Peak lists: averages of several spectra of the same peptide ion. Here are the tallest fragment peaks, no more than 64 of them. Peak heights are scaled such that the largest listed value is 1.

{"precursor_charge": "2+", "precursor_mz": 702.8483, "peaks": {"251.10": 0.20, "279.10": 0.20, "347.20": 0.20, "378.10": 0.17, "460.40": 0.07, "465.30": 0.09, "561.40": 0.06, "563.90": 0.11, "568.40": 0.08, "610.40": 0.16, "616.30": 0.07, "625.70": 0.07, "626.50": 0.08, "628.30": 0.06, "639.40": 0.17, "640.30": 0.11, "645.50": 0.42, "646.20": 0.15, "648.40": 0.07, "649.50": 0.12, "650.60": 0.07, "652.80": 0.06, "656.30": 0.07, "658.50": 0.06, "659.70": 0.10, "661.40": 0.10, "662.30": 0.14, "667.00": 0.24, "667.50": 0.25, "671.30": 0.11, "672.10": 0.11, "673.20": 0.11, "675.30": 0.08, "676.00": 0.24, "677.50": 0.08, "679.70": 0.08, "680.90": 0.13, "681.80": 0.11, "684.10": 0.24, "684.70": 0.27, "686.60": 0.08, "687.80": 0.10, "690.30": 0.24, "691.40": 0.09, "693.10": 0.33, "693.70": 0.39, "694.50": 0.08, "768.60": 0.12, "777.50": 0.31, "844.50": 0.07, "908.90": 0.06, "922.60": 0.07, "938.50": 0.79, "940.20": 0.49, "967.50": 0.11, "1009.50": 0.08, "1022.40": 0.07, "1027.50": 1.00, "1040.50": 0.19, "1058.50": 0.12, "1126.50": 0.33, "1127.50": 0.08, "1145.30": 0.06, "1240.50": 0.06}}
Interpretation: DYVSYDTTISLK (99%)
Modifications: none | Molecular formula: C63H97N13O23 | Cleavages seen: 10 of 11 | Protein: Ataxin-10 homolog (mug160, Q09888) | Stretches of unproven order: L11-K12
Ion assignments: a2 (251.10), b2 (279.10), y3 (347.20), b3 (378.10), y4 (460.40), b4 (465.30), y5 (561.40), y10²⁺ (563.90), b5-H2O (610.40), b5 (628.30), y11²⁺ (645.50), y6 (662.30), precursor-H2O²⁺ (693.70), y7 (777.50), b7 (844.50), y8-H2O (922.60), y8 (940.20), y9-H2O (1009.50), y9 (1027.50), b9-H2O (1040.50), b9 (1058.50), y10 (1126.50), b10 (1145.30), b11-H2O (1240.50)

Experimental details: Organism(s): Schizosaccharomyces pombe. Peptide fragmentation: CID. Fragments were measured at unit resolution, so match them within 0.5 m/z.